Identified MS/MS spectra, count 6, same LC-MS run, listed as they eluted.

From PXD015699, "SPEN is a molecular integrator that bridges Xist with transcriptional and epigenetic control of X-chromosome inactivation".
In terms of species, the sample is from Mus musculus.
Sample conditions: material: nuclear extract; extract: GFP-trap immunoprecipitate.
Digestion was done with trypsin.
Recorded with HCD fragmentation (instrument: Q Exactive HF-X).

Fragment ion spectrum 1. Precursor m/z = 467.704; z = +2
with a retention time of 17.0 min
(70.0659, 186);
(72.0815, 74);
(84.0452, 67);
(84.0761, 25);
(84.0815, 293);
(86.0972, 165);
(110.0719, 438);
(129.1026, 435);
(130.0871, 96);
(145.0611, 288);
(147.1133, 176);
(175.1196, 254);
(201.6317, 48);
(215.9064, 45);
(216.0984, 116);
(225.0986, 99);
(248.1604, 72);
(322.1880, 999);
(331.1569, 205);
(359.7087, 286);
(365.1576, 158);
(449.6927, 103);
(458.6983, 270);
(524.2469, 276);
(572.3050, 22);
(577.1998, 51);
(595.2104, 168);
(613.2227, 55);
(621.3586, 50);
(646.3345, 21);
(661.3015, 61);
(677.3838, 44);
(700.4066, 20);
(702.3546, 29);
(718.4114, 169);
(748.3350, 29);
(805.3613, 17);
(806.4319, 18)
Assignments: 84.0452 is imm(E-H2O) | 110.0719 is imm(H) | 145.0611 is int GS | 175.1196 is y1 | 225.0986 is int SH | 322.1880 is y2 | 331.1569 is y5++ | 458.6983 is precursor-H2O++ | 524.2469 is y4 | 595.2104 is b6-H2O | 613.2227 is b6 | 661.3015 is y5 | 748.3350 is y6 | 805.3613 is y7
Proposed peptide: EGSHSDFR (confidence 99%)
Chemical formula: C38H55N13O15
Monoisotopic mass: 933.3941 Da
Cleavages seen: 6 of 7
Protein's organism: Mus musculus
Residues the ladder does not order: S5-D6

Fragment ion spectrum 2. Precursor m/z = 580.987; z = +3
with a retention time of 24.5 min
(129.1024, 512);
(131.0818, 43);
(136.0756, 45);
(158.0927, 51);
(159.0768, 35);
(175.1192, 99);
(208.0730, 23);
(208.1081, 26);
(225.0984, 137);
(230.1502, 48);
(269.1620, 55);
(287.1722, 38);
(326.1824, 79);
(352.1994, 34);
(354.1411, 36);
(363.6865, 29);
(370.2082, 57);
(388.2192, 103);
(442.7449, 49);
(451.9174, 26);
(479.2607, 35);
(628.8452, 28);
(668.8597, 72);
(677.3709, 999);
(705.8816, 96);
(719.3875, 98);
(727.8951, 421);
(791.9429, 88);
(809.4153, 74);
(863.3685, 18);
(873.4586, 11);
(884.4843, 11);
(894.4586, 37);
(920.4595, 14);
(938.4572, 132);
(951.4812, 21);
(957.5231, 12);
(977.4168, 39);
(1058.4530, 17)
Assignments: 131.0818 is a2 | 158.0927 is y1-NH3 | 159.0768 is b2 | 175.1192 is y1 | 230.1502 is int TK | 269.1620 is b3-H2O | 287.1722 is b3 | 370.2082 is b4-H2O | 388.2192 is b4 | 628.8452 is y10++ | 668.8597 is y11-NH3++ | 677.3709 is y11++ | 719.3875 is y12-NH3++ | 727.8951 is y12++ | 791.9429 is y13++ | 873.4586 is y7
Proposed peptide: GTKTPINRNQLTQNR (confidence 90%)
Chemical formula: C71H125N27O24
Monoisotopic mass: 1739.9391 Da
Cleavages seen: 6 of 14
Protein's organism: Mus musculus
Residues the ladder does not order: G1-T2, I6-R8, N9-N14

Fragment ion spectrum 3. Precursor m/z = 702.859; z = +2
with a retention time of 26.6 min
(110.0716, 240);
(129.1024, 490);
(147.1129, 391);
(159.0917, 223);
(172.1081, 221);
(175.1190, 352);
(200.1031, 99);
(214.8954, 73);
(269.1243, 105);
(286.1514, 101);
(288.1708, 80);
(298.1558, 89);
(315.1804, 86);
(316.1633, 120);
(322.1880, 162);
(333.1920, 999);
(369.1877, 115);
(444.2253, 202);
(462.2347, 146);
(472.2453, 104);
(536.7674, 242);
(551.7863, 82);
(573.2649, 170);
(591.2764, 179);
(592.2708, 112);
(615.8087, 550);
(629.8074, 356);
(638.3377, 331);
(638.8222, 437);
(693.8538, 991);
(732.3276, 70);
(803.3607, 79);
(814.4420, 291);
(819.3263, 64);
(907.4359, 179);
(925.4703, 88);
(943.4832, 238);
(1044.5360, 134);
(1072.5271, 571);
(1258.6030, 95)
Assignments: 129.1024 is y1-H2O | 147.1129 is y1 | 159.0917 is imm(W) | 269.1243 is b2-NH3 | 286.1514 is b2 | 315.1804 is y2-H2O | 316.1633 is y2-NH3 | 333.1920 is y2 | 444.2253 is y3-H2O | 462.2347 is y3 | 472.2453 is b8++ | 536.7674 is b9++ | 573.2649 is b5 | 591.2764 is y4 | 629.8074 is b10++ | 638.3377 is y10++ | 693.8538 is precursor-H2O++ | 814.4420 is b7 | 925.4703 is b8-H2O | 943.4832 is b8 | 1044.5360 is a9 | 1072.5271 is b9 | 1258.6030 is b10
Proposed peptide: EREASLKEEWK (confidence 99%)
Chemical formula: C61H97N17O21
Monoisotopic mass: 1403.7045 Da
Cleavages seen: 7 of 10
Residues the ladder does not order: E3-S5, L6-K7

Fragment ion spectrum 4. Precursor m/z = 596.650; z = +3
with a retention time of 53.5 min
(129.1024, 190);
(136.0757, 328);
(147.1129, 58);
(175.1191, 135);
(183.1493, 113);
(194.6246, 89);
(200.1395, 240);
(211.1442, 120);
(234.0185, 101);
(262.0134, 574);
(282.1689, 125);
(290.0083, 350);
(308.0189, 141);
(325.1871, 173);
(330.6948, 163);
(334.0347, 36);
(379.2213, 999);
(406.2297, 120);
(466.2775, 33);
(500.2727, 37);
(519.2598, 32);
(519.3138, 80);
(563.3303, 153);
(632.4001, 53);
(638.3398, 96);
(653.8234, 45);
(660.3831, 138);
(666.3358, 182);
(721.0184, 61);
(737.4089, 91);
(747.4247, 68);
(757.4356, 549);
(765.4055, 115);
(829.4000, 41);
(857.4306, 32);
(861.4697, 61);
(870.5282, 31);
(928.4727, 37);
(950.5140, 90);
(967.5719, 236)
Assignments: 129.1024 is y1-H2O | 147.1129 is y1 | 406.2297 is y4 | 500.2727 is b4 | 519.3138 is y5 | 632.4001 is y6 | 747.4247 is y7 | 861.4697 is y8
Proposed peptide: LEKELENANDLLSATK (confidence 90%)
Chemical formula: C76H130N20O29
Monoisotopic mass: 1786.9313 Da
Cleavages seen: 7 of 15
Protein's organism: Mus musculus
Residues the ladder does not order: L1-E4, L5-A8, S13-T15

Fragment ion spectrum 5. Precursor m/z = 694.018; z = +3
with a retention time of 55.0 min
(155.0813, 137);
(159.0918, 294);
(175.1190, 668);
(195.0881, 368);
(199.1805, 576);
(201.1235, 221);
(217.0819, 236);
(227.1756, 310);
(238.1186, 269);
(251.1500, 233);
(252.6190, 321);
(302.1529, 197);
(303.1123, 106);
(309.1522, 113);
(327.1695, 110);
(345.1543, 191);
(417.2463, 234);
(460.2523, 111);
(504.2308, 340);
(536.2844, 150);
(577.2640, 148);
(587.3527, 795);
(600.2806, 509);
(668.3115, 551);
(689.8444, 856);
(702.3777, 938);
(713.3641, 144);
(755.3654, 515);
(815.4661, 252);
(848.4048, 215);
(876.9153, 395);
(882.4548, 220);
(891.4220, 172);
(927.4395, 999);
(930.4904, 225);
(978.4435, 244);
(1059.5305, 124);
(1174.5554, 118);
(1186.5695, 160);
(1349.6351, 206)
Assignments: 155.0813 is int GP | 159.0918 is imm(W) | 175.1190 is y1 | 199.1805 is a2 | 227.1756 is b2 | 345.1543 is int TGW | 668.3115 is y6 | 689.8444 is y13++ | 755.3654 is y14++ | 848.4048 is y15++ | 876.9153 is y16++ | 882.4548 is b8-H2O | 927.4395 is y17++ | 978.4435 is y9-H2O
Proposed peptide: LLTGWMPTAIRGDHGPSDR (confidence 90%)
Chemical formula: C90H142N28O27S
Monoisotopic mass: 2079.0320 Da
Cleavages seen: 7 of 18
Protein's organism: Mus musculus
Residues the ladder does not order: P7-D13, H14-D18
Likely also present: HGATHVFASKESEITDEDIDGILER (4+, m/z 693.09): 195.0881 is b2 | 417.2463 is y3 | 504.2308 is b5 | 587.3527 is y5 | 702.3777 is y6 | 815.4661 is y7 | 930.4904 is y8 | 1059.5305 is y9 | 1174.5554 is y10

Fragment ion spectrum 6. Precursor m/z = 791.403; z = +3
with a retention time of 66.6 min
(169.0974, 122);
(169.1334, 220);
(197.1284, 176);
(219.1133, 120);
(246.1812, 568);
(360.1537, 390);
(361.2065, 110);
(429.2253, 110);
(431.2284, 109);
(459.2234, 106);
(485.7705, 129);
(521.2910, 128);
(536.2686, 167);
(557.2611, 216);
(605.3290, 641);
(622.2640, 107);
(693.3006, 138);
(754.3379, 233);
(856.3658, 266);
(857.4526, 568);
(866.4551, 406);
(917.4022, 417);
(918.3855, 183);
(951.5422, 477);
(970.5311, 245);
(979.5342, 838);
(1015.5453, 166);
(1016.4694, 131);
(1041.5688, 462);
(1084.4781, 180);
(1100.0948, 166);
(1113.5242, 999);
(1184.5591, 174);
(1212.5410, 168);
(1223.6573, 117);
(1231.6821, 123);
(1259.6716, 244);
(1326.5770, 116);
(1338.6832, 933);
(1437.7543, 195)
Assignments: 429.2253 is b9++ | 431.2284 is int APVY | 485.7705 is b10++ | 521.2910 is b11++ | 536.2686 is y6 | 557.2611 is y11++ | 754.3379 is y8 | 857.4526 is b9 | 917.4022 is y9 | 970.5311 is b10 | 1016.4694 is y10 | 1041.5688 is b11 | 1113.5242 is y11 | 1184.5591 is y12 | 1231.6821 is a13 | 1259.6716 is b13
Proposed peptide: LRVGSTDAGIAFAPVYSMGTSSGK (confidence 90%)
Chemical formula: C103H166N28O34S
Monoisotopic mass: 2371.1842 Da
Cleavages seen: 9 of 23
Protein's organism: Mus musculus
Residues the ladder does not order: L1-G9, S17-M18, G19-K24